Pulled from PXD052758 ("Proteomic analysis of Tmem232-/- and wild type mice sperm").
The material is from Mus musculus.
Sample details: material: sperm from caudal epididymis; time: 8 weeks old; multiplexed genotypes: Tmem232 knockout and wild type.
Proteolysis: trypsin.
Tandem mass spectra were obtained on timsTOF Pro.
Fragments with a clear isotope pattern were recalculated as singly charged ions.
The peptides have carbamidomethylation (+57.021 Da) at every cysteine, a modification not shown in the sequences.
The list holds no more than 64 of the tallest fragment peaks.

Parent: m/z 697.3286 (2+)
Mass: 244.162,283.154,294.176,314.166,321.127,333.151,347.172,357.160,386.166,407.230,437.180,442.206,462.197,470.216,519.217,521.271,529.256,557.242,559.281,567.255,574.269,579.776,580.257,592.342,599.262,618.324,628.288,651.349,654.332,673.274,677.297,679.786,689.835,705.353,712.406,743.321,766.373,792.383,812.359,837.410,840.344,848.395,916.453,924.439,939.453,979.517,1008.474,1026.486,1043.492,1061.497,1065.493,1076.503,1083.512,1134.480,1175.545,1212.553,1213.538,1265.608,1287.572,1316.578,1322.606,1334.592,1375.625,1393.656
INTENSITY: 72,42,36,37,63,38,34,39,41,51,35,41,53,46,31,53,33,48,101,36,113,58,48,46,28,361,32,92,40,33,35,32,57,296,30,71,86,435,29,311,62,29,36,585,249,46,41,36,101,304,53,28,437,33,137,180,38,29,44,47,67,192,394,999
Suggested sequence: AFNHSADFETVR (99%)
Modifications: none | Formula: C61H88N18O20 | Monoisotopic mass: 1392.6422 Da | Precursor error: +0.3 ppm | Matched intensity: 40% | Bond coverage: 7 of 11 | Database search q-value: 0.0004 | Observed mass: 1392.643 Da | Residues the ladder does not order: F8-R12
Peaks accounted for: 333.15 [b3] | 437.18 [b8-NH3++] | 470.22 [b4] | 557.24 [b5] | 628.29 [b6] | 651.35 [y5] | 743.32 [b7] | 766.37 [y6] | 837.41 [y7] | 924.44 [y8] | 1043.49 [y9-H2O] | 1061.50 [y9] | 1175.55 [y10] | 1322.61 [y11] | 1393.66 [precursor]